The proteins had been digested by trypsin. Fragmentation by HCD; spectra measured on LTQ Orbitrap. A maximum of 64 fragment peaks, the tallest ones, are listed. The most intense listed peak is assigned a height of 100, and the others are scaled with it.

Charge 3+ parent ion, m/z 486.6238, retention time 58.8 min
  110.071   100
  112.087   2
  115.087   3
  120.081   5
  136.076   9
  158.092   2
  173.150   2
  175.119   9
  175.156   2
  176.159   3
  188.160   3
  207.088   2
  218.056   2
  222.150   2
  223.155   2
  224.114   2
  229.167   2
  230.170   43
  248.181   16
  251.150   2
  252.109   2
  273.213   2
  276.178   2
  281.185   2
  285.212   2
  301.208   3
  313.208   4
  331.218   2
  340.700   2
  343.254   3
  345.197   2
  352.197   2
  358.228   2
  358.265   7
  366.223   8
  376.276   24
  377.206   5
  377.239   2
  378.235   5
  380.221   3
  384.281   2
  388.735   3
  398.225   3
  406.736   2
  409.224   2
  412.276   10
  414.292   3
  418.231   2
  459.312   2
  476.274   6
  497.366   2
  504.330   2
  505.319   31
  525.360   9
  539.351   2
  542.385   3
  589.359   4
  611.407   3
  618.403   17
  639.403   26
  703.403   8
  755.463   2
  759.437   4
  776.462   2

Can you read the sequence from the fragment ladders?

For the precursor at m/z 486.6238 in charge state 3+, the neutral mass is 1456.850 Da.

y ions in order from the C-terminus, measured from water plus a proton (19.018):
y1 376.276: +357.258 = K(+229.16)
y2 505.319: +129.043 = E
y3 618.403: +113.084 = L/I
y4 755.463: +137.060 = H
Gap between the last y ion and the whole peptide (MH+): 702.39 = an unresolved gap

The b series is read from the N-terminus and starts from a proton (1.007):
b1 377.206: +376.199 = M(+15.99) with the terminal +229.16
b2 476.274: +99.068 = V
b3 589.359: +113.085 = L/I
b4 703.403: +114.044 = N

Peptide matched to the spectrum: [TMT6plex]-M[Oxidation]VINHLEK[TMT6plex], computed mass 1456.848 Da. Caveat: nothing in these steps tells L from I.

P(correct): 0.99
Annotated peaks:
110.07  imm(H)
223.16  internal-HL-CO
224.11  internal-NH-CO
230.17  tag ion
251.15  internal-HL
252.11  internal-NH
358.27  y1-H2O
376.28  y1
377.21  b1
378.24  y4^2
412.28  b2-CH4SO
476.27  b2
505.32  y2
525.36  b3-CH4SO
589.36  b3
618.40  y3
639.40  b4-CH4SO
703.40  b4
755.46  y4
776.46  b5-CH4SO